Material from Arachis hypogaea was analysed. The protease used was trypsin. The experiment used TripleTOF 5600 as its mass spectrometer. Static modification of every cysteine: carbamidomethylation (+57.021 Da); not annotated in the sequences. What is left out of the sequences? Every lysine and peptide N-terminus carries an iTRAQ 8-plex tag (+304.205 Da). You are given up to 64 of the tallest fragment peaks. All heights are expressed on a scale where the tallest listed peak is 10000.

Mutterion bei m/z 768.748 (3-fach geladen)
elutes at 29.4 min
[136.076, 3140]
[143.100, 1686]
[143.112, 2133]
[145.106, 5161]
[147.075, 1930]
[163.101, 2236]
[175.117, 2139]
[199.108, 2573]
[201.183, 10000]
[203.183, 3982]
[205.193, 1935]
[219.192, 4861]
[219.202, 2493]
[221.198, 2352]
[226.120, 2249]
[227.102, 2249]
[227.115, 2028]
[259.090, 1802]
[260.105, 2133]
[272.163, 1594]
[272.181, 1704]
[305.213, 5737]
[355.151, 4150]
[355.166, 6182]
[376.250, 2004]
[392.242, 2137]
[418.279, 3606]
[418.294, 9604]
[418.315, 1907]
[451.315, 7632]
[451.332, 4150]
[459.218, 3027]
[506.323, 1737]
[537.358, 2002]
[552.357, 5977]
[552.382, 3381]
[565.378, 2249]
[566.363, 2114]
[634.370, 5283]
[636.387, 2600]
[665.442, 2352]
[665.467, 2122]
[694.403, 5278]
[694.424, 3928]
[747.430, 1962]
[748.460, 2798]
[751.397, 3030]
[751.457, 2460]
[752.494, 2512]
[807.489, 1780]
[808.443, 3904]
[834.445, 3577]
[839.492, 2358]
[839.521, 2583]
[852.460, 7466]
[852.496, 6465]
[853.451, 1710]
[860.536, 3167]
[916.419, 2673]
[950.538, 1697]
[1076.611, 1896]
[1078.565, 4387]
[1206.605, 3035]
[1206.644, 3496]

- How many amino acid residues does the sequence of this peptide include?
  15 residues long.

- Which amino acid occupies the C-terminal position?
  Lysine [K].

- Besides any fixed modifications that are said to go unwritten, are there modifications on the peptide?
  Modifications to report: none.

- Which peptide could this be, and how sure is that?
  LFEGTPEQMQSSLTK
Estimated confidence: 99%
Competing matches: none

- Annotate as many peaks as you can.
    451.315 y1
  552.357 y2
  665.442 y3
  752.494 y4
  839.521 y5
  418.294 b1
  694.403 b3
  852.460 b5
  1078.565 b7
  1206.644 b8
  950.538 y6-NH3
  834.445 b5-H2O
  537.358 a2
  305.213 whole tag